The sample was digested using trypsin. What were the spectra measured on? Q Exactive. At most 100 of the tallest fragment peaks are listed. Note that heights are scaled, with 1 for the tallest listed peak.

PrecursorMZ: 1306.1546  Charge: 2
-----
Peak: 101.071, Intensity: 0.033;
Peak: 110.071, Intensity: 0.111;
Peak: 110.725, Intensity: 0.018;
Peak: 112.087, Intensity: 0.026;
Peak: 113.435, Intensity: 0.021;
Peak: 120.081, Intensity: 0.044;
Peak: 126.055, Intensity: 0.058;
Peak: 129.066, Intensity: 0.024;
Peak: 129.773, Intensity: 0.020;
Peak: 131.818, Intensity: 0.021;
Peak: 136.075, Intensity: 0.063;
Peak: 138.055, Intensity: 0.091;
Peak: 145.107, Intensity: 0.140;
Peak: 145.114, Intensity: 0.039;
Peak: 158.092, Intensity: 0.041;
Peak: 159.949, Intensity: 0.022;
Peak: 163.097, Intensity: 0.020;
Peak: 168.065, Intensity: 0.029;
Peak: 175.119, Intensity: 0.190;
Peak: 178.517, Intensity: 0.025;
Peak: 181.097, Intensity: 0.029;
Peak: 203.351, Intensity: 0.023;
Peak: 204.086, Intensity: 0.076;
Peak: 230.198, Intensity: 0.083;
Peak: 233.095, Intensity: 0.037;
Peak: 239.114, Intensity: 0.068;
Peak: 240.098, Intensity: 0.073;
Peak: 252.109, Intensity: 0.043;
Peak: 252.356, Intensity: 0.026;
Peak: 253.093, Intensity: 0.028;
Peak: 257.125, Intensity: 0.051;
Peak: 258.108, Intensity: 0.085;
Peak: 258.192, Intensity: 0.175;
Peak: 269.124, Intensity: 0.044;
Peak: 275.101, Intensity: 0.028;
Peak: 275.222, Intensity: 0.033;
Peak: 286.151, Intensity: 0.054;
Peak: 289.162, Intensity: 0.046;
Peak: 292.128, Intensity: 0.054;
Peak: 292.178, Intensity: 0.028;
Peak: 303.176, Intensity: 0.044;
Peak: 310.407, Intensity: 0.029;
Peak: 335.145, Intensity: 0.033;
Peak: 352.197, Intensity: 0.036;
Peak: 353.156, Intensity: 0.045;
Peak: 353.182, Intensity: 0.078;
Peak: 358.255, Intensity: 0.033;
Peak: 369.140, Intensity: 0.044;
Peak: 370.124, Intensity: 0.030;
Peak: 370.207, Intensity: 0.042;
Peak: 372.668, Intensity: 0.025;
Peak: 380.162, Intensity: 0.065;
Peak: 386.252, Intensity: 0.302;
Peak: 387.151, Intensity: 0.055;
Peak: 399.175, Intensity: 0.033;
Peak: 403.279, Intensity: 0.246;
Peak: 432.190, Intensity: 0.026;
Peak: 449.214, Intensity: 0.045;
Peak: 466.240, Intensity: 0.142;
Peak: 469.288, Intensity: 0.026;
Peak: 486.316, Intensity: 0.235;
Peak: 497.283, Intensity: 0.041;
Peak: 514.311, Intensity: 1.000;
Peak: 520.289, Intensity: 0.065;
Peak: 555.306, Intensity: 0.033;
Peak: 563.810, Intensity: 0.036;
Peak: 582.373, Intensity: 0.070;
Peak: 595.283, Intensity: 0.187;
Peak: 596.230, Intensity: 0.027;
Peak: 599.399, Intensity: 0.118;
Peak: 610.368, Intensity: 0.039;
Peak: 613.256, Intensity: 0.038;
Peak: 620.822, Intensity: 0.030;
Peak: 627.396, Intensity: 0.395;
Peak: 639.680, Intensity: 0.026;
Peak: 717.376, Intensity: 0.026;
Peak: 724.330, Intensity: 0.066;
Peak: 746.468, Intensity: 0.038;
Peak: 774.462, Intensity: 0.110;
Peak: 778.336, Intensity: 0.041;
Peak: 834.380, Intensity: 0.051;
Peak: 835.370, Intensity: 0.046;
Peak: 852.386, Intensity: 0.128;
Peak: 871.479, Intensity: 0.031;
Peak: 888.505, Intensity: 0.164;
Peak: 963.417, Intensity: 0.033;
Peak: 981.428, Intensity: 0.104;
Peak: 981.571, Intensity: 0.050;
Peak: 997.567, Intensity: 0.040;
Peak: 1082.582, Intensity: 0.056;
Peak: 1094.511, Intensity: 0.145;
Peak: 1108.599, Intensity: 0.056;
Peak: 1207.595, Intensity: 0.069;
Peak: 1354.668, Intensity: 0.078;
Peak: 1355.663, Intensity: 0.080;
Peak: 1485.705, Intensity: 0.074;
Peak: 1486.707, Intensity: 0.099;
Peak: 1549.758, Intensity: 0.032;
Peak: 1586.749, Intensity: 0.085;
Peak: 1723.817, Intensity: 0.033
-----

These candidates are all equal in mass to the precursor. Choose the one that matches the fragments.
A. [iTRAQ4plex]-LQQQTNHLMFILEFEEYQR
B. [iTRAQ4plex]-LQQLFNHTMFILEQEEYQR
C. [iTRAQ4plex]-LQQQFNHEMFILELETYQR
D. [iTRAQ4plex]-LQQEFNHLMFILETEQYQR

Answer: B, [iTRAQ4plex]-LQQLFNHTMFILEQEEYQR.

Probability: 0.99
Peaks accounted for: 101.071 (imm. Q); 110.071 (imm. H); 112.087 (imm. R-NH3); 120.081 (imm. F); 136.075 (imm. Y); 158.092 (y1-NH3); 175.119 (y1); 230.198 (a1); 233.095 (internal TM); 239.114 (internal HT); 240.098 (internal EQ-H2O); 252.109 (internal NH); 257.125 (internal QQ); 258.108 (internal EQ); 258.192 (b1); 286.151 (y2-NH3); 292.128 (internal YQ); 303.176 (y2); 335.145 (internal NHT-H2O); 353.156 (internal NHT); 358.255 (a2); 369.140 (internal EQE-H2O); 370.207 (internal QQL); 380.162 (internal TMF); 386.252 (b2); 387.151 (internal EQE); 399.175 (internal FNH); 449.214 (y3-NH3); 466.240 (y3); 486.316 (a3); 497.283 (b3-NH3); 514.311 (b3); 595.283 (y4); 599.399 (a4); 610.368 (b4-NH3); 620.822 (b9-NH3++); 627.396 (b4); 724.330 (y5); 746.468 (a5); 774.462 (b5); 834.380 (y6-H2O); 852.386 (y6); 871.479 (b6-NH3); 888.505 (b6); 963.417 (y7-H2O); 981.428 (y7); 1094.511 (y8); 1108.599 (b8-H2O); 1207.595 (y9); 1354.668 (y10); 1355.663 (y10 isotope); 1485.705 (y11); 1486.707 (y11 isotope); 1586.749 (y12); 1723.817 (y13)